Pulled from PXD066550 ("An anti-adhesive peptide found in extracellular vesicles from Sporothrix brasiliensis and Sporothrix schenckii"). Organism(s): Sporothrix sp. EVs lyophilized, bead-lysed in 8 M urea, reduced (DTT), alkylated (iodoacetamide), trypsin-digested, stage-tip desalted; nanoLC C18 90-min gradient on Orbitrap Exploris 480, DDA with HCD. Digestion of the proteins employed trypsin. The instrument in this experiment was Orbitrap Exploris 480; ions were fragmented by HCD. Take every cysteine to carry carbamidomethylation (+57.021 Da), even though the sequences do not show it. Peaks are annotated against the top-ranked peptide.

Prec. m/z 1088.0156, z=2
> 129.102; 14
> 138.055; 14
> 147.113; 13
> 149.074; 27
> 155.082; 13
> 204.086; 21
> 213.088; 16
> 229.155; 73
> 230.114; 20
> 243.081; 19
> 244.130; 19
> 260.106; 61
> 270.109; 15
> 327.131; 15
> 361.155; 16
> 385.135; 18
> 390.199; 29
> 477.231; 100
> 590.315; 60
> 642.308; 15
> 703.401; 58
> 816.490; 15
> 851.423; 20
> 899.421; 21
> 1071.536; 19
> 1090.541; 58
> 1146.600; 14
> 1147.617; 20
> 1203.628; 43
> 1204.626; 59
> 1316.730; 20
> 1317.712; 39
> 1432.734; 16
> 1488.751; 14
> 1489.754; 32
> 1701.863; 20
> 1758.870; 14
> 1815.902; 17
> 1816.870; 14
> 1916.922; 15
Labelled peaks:
m/z 147.113: y1 +K
m/z 390.199: y3 +NE
m/z 477.231: y4 +S
m/z 590.315: y5 +L
m/z 703.401: y6 +L
m/z 816.490: y7 +I
m/z 1146.600: y10 +SNE
m/z 1203.628: y11 +G
m/z 1488.751: y14 +GDL
m/z 260.106: b2 +MQ
m/z 361.155: b3 +T
m/z 129.102: y1-18
m/z 899.421: y18-17^2
m/z 243.081: b2-17
m/z 155.082: int(GP)
m/z 213.088: int(PD)
m/z 230.114: int(QT)
m/z 270.109: int(GPD)
m/z 327.131: int(GGPD)
m/z 385.135: int(PDGD)
m/z 1204.626: y11 13C
Call: MQTGGPDGDLGSNEILLSNEK
Match confidence: 0.99
Mods: none
Chemical formula: C89H147N25O36S
Theoretical neutral mass: 2174.0161 Da
Mass error: +0.2 ppm
Share of listed intensity explained: 57%